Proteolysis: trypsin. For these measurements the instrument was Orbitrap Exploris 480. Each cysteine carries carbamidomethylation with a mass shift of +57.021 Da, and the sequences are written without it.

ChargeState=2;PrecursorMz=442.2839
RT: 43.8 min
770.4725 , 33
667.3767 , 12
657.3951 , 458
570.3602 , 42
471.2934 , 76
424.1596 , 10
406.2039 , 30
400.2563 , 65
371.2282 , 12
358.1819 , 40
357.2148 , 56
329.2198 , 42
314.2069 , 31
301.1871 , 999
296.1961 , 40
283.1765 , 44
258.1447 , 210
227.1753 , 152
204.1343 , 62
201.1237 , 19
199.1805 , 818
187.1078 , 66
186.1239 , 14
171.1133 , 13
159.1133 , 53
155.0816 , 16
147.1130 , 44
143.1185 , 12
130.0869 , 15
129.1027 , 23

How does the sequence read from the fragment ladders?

For precursor m/z 442.2839 and charge 2+: neutral mass 882.553 Da.

y ions: C-terminus first, starting mass water plus a proton (19.018):
y1 147.1130: +128.0952 = K
y2 204.1343: +57.0213 = G
y3 301.1871: +97.0528 = P
y4 400.2563: +99.0692 = V
y5 471.2934: +71.0371 = A
y6 570.3602: +99.0668 = V
y7 657.3951: +87.0349 = S
y8 770.4725: +113.0774 = L/I
From: last y ion; to: whole peptide (MH+); difference: 113.09 = L/I

b ions: N-terminus first, starting mass one proton (1.007):
b2 227.1753: +226.1680 = tentatively L/I + L/I
b3 314.2069: +87.0316 = S

Record: peptide LISVAVPGK, matched; mass 882.554 Da, calculated. The mass differences alone cannot distinguish L from I.

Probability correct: 99%
Annotation:
y1-18	129.1027
y1-17	130.0869
internal-VA-28	143.1185
y1	147.1130
internal-PG	155.0816
internal-VA	171.1133
y2-18	186.1239
y2-17	187.1078
a2	199.1805
internal-IS	201.1237
y2	204.1343
b2	227.1753
internal-SVA	258.1447
y3-18	283.1765
b3-18	296.1961
y3	301.1871
b3	314.2069
internal-SVAV	357.2148
internal-ISVA	371.2282
y4	400.2563
y5	471.2934
y6	570.3602
y7	657.3951
y8	770.4725